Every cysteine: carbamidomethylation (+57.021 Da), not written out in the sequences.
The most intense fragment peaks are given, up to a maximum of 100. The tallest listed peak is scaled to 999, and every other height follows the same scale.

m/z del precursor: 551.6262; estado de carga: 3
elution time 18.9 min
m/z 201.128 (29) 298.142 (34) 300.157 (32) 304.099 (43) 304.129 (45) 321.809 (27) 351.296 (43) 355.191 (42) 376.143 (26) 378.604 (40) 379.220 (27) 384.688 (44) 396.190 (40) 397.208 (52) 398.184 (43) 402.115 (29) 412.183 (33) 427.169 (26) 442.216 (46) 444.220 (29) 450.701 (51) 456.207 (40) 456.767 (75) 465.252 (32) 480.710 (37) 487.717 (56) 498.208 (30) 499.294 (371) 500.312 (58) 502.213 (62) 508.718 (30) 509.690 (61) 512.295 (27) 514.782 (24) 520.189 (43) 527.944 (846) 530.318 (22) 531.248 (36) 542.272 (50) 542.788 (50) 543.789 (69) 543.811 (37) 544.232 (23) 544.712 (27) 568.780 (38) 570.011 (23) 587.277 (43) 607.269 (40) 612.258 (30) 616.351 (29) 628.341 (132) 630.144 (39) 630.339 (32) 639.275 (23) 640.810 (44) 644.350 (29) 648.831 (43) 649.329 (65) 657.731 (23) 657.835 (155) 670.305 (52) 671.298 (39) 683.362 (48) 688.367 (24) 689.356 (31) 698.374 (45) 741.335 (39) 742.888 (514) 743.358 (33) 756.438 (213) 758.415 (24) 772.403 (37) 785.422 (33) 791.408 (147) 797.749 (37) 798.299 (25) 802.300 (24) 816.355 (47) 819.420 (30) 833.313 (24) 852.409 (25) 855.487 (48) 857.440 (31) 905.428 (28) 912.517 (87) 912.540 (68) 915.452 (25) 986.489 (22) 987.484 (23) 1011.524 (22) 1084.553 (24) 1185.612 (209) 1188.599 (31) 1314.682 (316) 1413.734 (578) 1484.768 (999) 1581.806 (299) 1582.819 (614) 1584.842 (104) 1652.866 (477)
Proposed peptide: APAVETGDGVKEPLNR
Assignment confidence: very strong, 99%
Modifications: none
Precursor error: +2.3 ppm
Share of listed intensity explained: 63%
Backbone bonds with an ion: 10 of 15
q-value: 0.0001
Measured neutral mass: 1651.857 Da
Order taken from the database: G7-D8, G9-V10, P13-R16
Labelled peaks: 300.16 int(AVE), 397.21 int(PAVE), 456.77 y8(2+), 499.29 y4, 527.94 y15(3+), 542.79 y10(2+), 568.78 b12-H2O(2+), 628.34 y5, 648.83 y12-H2O(2+), 649.33 y12-NH3(2+), 657.84 y12(2+), 698.37 y13-H2O(2+), 741.34 b8, 742.89 y14(2+), 756.44 y6, 791.41 y15(2+), 912.52 y8, 1185.61 y11, 1314.68 y12, 1413.73 y13, 1484.77 y14, 1581.81 y15, 1652.87 prec

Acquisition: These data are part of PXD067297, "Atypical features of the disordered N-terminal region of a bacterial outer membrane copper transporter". Origin (species): Caulobacter vibrioides NA1000. Experimental condition: strain: NA1000; medium: PYE. Enzyme: trypsin. Analysis was carried out on timsTOF Pro.